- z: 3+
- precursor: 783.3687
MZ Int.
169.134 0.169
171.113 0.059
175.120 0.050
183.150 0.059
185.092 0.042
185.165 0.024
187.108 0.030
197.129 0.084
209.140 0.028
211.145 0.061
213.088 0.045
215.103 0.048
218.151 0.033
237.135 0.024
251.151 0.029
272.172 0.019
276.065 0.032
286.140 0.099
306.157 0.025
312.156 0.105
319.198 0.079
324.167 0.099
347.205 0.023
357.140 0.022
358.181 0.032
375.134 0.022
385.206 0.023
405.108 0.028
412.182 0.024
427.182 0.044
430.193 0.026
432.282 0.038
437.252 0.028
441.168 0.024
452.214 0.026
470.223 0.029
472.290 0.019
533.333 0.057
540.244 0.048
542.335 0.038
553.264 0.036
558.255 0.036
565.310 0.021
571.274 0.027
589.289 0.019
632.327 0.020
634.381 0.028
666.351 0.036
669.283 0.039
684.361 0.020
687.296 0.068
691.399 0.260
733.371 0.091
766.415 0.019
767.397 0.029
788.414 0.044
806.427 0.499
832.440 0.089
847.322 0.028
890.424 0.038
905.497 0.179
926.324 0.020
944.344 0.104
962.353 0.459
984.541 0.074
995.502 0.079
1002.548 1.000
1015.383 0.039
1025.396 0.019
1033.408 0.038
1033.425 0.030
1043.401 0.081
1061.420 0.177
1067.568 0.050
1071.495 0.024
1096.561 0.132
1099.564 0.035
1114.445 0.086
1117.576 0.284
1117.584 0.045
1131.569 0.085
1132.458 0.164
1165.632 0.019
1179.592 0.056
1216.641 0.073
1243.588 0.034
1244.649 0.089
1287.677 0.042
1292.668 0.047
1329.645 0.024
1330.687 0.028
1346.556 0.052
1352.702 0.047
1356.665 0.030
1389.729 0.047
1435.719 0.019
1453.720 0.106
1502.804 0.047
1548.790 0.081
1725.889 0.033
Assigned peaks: 218.15 (y(2)), 319.20 (y(3)), 432.28 (y(4)), 533.33 (y(5)), 634.38 (y(6)), 691.40 (y(7)), 806.43 (y(8)), 905.50 (y(9)), 1002.55 (y(10)), 1117.58 (y(11)), 1216.64 (y(12)), 1287.68 (y(13)), 430.19 (b(5)), 558.26 (b(7)), 687.30 (b(8)), 847.32 (b(9)), 962.35 (b(10)), 1061.42 (b(11)), 1132.46 (b(12)), 1346.56 (b(14)), 788.41 (y(8)-H2O), 984.54 (y(10)-H2O), 1099.56 (y(11)-H2O), 412.18 (b(5)-H2O), 540.24 (b(7)-H2O), 669.28 (b(8)-H2O), 944.34 (b(10)-H2O), 1043.40 (b(11)-H2O), 1114.45 (b(12)-H2O), 1033.43 (a(11)), 169.13 (internal-PV-CO), 171.11 (internal-VA), 185.09 (internal-DP-CO), 187.11 (internal-DV-CO), 197.13 (internal-PV), 213.09 (internal-DP), 215.10 (internal-DV), 276.07 (internal-C[Carbamidomethyl]D), 286.14 (internal-DVA), 312.16 (internal-VDP), 375.13 (internal-C[Carbamidomethyl]DV), 385.21 (internal-DVAV), 405.11 (internal-EC[Carbamidomethyl]D), 427.18 (internal-DPVD), 470.22 (internal-PVDGT), 571.27 (internal-PVDGTT)
Best match: VGDGTGAEC[Carbamidomethyl]DVAVDPVDGTTLTAK (prob. 99%)
Modifications: carbamidomethylation on C9
Theoretical neutral mass: 2347.0849 Da
Error: -0.3 ppm
Intensity explained: 69%
Cleavages seen: 17 of 23
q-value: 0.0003
Species: Streptomyces rimosus
Neutral mass: 2347.084 Da

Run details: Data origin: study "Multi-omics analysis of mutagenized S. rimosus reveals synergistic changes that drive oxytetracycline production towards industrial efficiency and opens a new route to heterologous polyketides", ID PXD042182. Sample from Streptomyces rimosus subsp. rimosus. Recorded for this sample: material: cells. Protease used: trypsin. Spectrometer: Q Exactive HF. Where isotope peaks gave a fragment's charge, it was converted to its singly charged m/z.